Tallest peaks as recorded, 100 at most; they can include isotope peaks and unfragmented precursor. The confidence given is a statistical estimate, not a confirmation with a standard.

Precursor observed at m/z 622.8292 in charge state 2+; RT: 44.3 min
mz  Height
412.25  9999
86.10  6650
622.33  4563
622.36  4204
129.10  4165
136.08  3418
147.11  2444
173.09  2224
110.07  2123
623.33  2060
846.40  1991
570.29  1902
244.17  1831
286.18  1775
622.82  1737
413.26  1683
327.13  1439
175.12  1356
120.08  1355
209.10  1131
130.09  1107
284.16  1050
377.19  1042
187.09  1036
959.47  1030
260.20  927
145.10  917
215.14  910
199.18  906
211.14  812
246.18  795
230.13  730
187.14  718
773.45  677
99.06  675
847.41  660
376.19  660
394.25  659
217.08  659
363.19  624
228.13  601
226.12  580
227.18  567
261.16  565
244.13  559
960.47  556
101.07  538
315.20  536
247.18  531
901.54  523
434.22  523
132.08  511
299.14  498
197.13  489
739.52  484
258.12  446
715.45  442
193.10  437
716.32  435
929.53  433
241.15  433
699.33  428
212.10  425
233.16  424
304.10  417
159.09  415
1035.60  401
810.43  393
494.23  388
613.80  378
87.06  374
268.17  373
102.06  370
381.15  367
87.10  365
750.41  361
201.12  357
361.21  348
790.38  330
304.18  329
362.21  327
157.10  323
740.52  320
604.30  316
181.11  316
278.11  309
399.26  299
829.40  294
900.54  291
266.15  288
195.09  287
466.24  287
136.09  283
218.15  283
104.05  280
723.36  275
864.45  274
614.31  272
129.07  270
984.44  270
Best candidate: TAIIFEPNDPK (0.85); TAILFEPNDPK (0.15)
The I/L forms fit the peaks equally well.
Elemental formula: C57H89N13O18; Calculated mass: 1243.6449 Da; Precursor mass error: -0.8 ppm; Matched intensity: 31%; Backbone bonds with an ion: 7 of 10; Measured neutral mass: 1243.644 Da
Peaks accounted for, assuming the first: 86.10 -> imm. L/I | 87.06 -> imm. N | 87.10 -> imm. L/I isotope | 102.06 -> imm. E | 120.08 -> imm. F | 129.10 -> y1-H2O | 130.09 -> y1-NH3 | 145.10 -> a2 | 147.11 -> y1 | 173.09 -> b2 | 244.17 -> y2 | 268.17 -> b3-H2O | 286.18 -> b3 | 327.13 -> internal PND | 399.26 -> b4 | 570.29 -> y5 | 614.31 -> p-NH3++ | 699.33 -> y6 | 846.40 -> y7 | 847.41 -> y7 isotope

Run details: Organism of origin: Maribacter sp. MAR_2009_72. Recorded for this sample: strain: MAR_2009_72 (DSM 29384); material: cells; medium: HaHa_100V with 0.3 g/L casamino acids; treatment: galactose; dose: 2 g/L; time: harvest at OD600 0.25. Proteins were proteolysed with trypsin. Spectra were acquired by HCD fragmentation; the instrument was Q Exactive HF.